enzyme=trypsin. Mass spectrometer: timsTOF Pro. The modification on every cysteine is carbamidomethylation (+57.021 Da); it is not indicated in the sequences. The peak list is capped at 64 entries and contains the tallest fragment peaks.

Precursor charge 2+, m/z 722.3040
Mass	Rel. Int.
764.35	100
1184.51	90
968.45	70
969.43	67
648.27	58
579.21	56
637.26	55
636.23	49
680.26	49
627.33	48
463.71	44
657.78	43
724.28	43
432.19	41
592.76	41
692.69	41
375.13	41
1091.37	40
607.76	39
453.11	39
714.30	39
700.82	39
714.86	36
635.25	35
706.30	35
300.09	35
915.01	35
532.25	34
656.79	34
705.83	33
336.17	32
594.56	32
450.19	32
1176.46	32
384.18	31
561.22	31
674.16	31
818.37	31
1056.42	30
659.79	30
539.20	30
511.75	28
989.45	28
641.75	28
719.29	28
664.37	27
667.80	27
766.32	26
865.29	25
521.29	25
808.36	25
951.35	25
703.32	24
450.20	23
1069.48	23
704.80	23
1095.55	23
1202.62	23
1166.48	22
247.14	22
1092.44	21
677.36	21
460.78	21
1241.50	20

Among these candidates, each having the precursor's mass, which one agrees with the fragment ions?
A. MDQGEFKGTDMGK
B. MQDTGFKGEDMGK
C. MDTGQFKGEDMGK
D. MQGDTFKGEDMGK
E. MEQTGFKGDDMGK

Candidate B. Number of matched b and y ions: 3 for A, 9 for B, 5 for C, 7 for D and 2 for E.

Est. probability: 99%
Labelled peaks:
* 375.13 = b3
* 432.19 = y4-H2O
* 450.20 = y4
* 561.22 = y5-H2O
* 592.76 = y11++
* 648.27 = y12-NH3++
* 656.79 = y12++
* 680.26 = b6
* 764.35 = y7
* 808.36 = b7
* 968.45 = y9
* 1069.48 = y10
* 1092.44 = b10-NH3
* 1166.48 = y11-H2O
* 1184.51 = y11